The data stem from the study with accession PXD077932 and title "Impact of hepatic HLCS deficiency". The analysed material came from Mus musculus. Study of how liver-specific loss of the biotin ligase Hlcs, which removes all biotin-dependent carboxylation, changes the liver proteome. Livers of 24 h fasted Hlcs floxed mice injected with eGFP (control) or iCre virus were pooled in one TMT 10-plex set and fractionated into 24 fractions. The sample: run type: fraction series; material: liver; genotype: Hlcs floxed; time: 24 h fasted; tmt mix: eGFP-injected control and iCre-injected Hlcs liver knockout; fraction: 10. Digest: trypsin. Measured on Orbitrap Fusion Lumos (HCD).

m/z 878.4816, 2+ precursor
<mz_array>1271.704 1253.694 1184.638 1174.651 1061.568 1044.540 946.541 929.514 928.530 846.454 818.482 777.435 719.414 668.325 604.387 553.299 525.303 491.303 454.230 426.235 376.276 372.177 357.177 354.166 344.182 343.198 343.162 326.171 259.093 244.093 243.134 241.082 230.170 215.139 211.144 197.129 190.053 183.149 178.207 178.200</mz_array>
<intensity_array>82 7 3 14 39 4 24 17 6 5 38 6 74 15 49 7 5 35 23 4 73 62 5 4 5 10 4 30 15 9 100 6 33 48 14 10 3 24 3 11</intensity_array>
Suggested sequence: IEEIPLDQVDIDK(tmt) - 0.99
Mods: a TMT 6/10/11-plex tag on K13
Chemical formula: C75[13C]4H131N16[15N]O27
Calculated mass: 1754.9505 Da
Precursor error: -1.0 ppm
Explained intensity: 93%
Cleavages seen: 11 of 12
Source protein: Ubiquitin carboxyl-terminal hydrolase 7 (Usp7, Q6A4J8)
Order not shown by the fragments: I1-E2
Matched peaks:
  183.149 IP-CO internal
  211.144 IP internal
  215.139 a(2)
  230.170 whole tag
  241.082 EE-H2O internal
  243.134 b(2)
  244.093 DQ internal
  259.093 EE internal
  326.171 PLD internal
  343.162 DQV internal
  344.182 a(3)
  354.166 b(3)-H2O
  357.177 LDQ internal
  372.177 b(3)
  376.276 y(1)
  454.230 PLDQ internal
  491.303 y(2)
  553.299 PLDQV internal
  604.387 y(3)
  668.325 PLDQVD internal
  719.414 y(4)
  818.482 y(5)
  928.530 y(6)-H2O
  929.514 y(6)-NH3
  946.541 y(6)
  1044.540 y(7)-NH3
  1061.568 y(7)
  1174.651 y(8)
  1253.694 y(9)-H2O
  1271.704 y(9)